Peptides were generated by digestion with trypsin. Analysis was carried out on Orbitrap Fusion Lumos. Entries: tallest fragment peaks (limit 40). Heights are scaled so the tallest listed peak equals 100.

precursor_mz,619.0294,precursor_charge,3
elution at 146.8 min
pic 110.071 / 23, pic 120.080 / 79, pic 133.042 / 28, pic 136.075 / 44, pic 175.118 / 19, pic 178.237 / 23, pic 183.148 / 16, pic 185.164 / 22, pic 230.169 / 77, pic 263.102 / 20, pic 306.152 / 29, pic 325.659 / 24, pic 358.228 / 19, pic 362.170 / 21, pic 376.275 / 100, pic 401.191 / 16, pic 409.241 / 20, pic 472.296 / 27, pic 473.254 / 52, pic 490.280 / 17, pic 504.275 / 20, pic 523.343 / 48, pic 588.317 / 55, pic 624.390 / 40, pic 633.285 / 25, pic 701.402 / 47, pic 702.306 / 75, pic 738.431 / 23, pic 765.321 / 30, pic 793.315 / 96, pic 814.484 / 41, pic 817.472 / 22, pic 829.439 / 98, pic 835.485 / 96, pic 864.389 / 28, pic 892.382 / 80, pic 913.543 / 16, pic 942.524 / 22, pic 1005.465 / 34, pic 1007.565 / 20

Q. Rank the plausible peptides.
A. DK(tmt)DILVLPLDLTDR
Chance of being right: 0.99

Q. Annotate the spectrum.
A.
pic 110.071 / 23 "unknown", pic 120.080 / 79 "unknown", pic 133.042 / 28 "unknown", pic 136.075 / 44 "unknown", pic 175.118 / 19 "y1", pic 178.237 / 23 "unknown", pic 183.148 / 16 "unknown", pic 185.164 / 22 "unknown", pic 230.169 / 77 "whole tag", pic 263.102 / 20 "unknown", pic 306.152 / 29 "unknown", pic 325.659 / 24 "unknown", pic 358.228 / 19 "unknown", pic 362.170 / 21 "unknown", pic 376.275 / 100 "unknown", pic 401.191 / 16 "unknown", pic 409.241 / 20 "unknown", pic 472.296 / 27 "unknown", pic 473.254 / 52 "unknown", pic 490.280 / 17 "unknown", pic 504.275 / 20 "y4", pic 523.343 / 48 "unknown", pic 588.317 / 55 "b3", pic 624.390 / 40 "unknown", pic 633.285 / 25 "unknown", pic 701.402 / 47 "b4", pic 702.306 / 75 "unknown", pic 738.431 / 23 "unknown", pic 765.321 / 30 "unknown", pic 793.315 / 96 "unknown", pic 814.484 / 41 "b5", pic 817.472 / 22 "unknown", pic 829.439 / 98 "y7", pic 835.485 / 96 "unknown", pic 864.389 / 28 "unknown", pic 892.382 / 80 "unknown", pic 913.543 / 16 "unknown", pic 942.524 / 22 "y8", pic 1005.465 / 34 "unknown", pic 1007.565 / 20 "unknown"

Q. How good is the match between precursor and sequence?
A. Against the calculated m/z of 619.0294, the error is -0.1 ppm.

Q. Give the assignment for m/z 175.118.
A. That peak, m/z 175.118, is y1: the last residue (R), charge 1+.

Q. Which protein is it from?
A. Dehydrogenase/reductase 7 (DHRS7, A0ABI7ZCS0), residues 102 to 115.

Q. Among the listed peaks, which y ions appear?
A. y1, y4, y7 and y8.